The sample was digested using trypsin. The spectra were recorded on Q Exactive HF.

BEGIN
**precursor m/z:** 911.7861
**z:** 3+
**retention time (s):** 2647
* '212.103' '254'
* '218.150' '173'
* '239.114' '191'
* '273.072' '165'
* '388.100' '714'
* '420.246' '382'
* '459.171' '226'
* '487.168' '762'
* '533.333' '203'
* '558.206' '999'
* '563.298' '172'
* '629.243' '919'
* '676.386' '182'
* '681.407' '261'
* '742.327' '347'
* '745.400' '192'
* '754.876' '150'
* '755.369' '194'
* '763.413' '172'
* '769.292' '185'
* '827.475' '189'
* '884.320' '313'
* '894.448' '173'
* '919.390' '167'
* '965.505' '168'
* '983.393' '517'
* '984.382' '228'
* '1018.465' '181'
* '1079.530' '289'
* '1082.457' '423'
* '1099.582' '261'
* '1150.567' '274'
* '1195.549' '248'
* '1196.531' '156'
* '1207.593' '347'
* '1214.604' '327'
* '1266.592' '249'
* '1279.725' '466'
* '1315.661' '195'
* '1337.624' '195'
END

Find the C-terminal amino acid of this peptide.
Residue: lysine (K).

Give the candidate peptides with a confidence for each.
HTGPGILSMANAGPNTN[+0.9840]GSQFFITTAK
Conf.: confident

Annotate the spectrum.
212.103 -> internal GPG, 218.150 -> y2+, 239.114 -> b2+, 420.246 -> y4+, 533.333 -> y5+, 563.298 -> b6+, 676.386 -> b7+, 745.400 -> b8-H2O+, 754.876 -> y14-H2O++, 755.369 -> y14-NH3++, 763.413 -> b8+, 827.475 -> y7+, 894.448 -> b9+, 965.505 -> b10+, 1018.465 -> b21-H2O++, 1079.530 -> b11+, 1099.582 -> y10+, 1150.567 -> b12+, 1207.593 -> b13+, 1214.604 -> y11+, 1315.661 -> y12+